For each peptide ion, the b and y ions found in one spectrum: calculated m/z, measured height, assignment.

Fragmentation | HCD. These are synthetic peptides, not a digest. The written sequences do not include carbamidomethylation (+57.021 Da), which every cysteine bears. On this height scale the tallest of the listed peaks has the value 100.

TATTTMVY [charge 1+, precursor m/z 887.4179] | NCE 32
173.092 100 b2
182.081 15 y1
274.140 91 b3
281.150 62 y2
375.187 26 b4
476.235 71 b5
607.276 47 b6
706.344 15 b7

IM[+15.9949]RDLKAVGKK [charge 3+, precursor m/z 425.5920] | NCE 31
147.113 35 y1
216.152 2 y4^2
251.671 6 y5^2
261.127 2 b2
266.631 6 b4^2
275.208 6 y2
315.719 16 y6^2
332.229 27 y3
372.261 82 y7^2
387.221 14 b6^2
417.228 1 b3
422.739 16 b7^2
431.298 34 y4
472.273 7 b8^2
500.784 3 b9^2
502.335 100 y5
507.825 4 y9^2
532.255 96 b4
564.832 20 b10^2
581.342 27 y10^2
630.430 12 y6
645.339 20 b5
773.434 4 b6
844.471 2 b7
943.539 3 b8
1000.561 1 b9

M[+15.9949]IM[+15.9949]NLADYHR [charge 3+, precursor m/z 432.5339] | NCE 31
156.593 8 y2^2
175.119 58 y1
238.124 38 y3^2
261.127 13 b2
295.638 15 y4^2
312.178 32 y2
331.156 10 y5^2
408.162 11 b3
475.241 60 y3
518.237 11 y8^2
522.205 31 b4
590.268 100 y4
635.289 17 b5
661.305 62 y5
774.389 13 y6
888.432 8 y7

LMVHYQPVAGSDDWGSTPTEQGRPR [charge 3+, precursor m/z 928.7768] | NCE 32
175.119 5 y1
245.132 17 b2
272.172 10 y2
307.180 6 y5^2
344.200 1 b3
470.752 5 y8^2
481.259 25 b4
485.294 2 y4
521.275 3 y9^2
564.791 2 y10^2
593.302 3 y11^2
613.353 6 y5
644.323 17 b5
686.342 60 y12^2
743.855 24 y13^2
772.381 16 b6
801.369 2 y14^2
844.885 2 y15^2
873.396 7 y16^2
908.914 9 y17^2
940.496 8 y8
958.448 5 y18^2
968.502 2 b8
1006.975 100 y19^2
1039.539 3 b9
1041.544 2 y9
1071.004 26 y20^2
1096.561 1 b10
1128.576 2 y10
1152.536 59 y21^2
1185.597 2 y11
1221.065 15 y22^2
1270.599 5 y23^2
1371.676 9 y12
1413.647 3 b13
1486.703 2 y13

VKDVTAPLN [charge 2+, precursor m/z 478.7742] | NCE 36
133.061 100 y1
228.171 7 b2
246.145 14 y2
272.160 2 b5^2
307.679 1 b6^2
343.198 49 y3
356.205 1 b7^2
414.235 10 y4
442.266 4 b4
515.282 19 y5
614.351 37 y6
711.404 4 b7
824.488 3 b8

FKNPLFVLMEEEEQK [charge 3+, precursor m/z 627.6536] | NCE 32
147.113 10 y1
275.171 23 y2
390.214 12 b3
404.214 12 y3
423.747 7 b7^2
461.695 6 y7^2
533.257 24 y4
600.350 19 b5
662.299 41 y5
747.419 80 b6
791.342 83 y6
846.487 89 b7
922.382 100 y7
959.571 31 b8
1035.466 39 y8

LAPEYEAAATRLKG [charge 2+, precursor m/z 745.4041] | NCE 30
185.128 3 b2
204.134 3 y2
473.319 2 y4
540.296 4 y10^2
574.367 4 y5
604.817 3 y11^2
645.404 7 y6
653.344 100 y12^2
688.862 9 y13^2
703.330 2 b6
716.441 13 y7
787.478 14 y8
916.521 12 y9
1079.584 14 y10
1208.627 5 y11
1305.680 6 y12